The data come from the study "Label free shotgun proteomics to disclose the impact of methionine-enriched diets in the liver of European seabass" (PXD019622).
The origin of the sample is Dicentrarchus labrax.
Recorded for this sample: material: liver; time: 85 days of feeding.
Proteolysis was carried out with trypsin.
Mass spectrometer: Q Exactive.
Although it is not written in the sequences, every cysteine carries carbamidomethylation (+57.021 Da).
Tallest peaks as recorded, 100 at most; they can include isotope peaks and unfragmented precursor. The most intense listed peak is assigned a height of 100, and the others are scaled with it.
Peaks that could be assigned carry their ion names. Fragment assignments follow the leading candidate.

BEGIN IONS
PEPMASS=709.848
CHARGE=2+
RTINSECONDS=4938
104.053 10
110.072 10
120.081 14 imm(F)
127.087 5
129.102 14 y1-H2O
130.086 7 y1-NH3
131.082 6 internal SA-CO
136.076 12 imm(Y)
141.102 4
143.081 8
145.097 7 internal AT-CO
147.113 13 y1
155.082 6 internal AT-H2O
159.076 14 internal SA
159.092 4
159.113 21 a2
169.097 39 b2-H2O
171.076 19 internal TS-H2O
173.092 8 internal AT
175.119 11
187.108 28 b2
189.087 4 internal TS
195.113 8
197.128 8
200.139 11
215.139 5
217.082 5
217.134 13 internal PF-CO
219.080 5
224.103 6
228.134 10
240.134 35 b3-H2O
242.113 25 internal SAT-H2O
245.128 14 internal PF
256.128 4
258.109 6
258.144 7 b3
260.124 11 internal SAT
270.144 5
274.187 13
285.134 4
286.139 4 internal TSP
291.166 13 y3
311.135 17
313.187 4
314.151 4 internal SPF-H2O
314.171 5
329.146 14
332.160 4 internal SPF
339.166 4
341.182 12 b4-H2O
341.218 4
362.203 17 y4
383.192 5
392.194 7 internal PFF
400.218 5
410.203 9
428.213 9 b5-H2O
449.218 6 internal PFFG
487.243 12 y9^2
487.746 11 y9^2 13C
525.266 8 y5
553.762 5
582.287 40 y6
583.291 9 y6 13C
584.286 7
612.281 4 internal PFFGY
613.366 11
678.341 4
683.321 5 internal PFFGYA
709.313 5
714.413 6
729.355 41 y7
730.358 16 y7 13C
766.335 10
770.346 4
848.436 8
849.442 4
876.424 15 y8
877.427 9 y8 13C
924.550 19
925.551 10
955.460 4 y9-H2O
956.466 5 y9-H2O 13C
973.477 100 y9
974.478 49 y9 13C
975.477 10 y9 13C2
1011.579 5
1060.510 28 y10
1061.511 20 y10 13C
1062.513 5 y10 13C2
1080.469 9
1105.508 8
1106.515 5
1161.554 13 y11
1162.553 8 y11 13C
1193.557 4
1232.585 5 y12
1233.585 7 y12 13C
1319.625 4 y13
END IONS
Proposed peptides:
1. VSATSPFFGYAGSK (99%)
Monoisotopic mass: 1417.6878 Da
Intensity explained: 71%
Residues the ladder does not order: G12-S13